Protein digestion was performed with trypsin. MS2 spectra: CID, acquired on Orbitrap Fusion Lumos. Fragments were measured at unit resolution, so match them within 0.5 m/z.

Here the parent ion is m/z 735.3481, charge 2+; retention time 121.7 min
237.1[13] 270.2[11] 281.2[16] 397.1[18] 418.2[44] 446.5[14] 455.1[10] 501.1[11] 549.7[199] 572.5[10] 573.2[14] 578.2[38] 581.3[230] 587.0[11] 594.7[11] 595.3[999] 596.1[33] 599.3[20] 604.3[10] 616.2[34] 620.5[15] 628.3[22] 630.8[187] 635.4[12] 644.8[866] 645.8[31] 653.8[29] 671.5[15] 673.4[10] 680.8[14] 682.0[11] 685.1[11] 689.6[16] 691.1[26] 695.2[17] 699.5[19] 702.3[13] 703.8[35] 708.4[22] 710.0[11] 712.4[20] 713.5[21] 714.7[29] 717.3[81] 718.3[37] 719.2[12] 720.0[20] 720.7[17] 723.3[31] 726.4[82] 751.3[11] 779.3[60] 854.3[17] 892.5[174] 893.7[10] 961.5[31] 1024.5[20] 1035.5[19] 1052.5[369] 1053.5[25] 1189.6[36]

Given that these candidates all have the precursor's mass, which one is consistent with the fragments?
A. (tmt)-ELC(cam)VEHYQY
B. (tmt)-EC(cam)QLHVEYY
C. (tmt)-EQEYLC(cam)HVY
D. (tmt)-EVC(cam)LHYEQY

Selected: C, (tmt)-EQEYLC(cam)HVY.

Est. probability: 0.99
Identified fragments:
595.3 → b7++
644.8 → b8++
1052.5 → b6+
892.5 → b5+
726.4 → parent-H2O++
779.3 → b4+
418.2 → y3+
578.2 → y4+
1189.6 → b7+
616.2 → b3+
1053.5 → b6+ isotope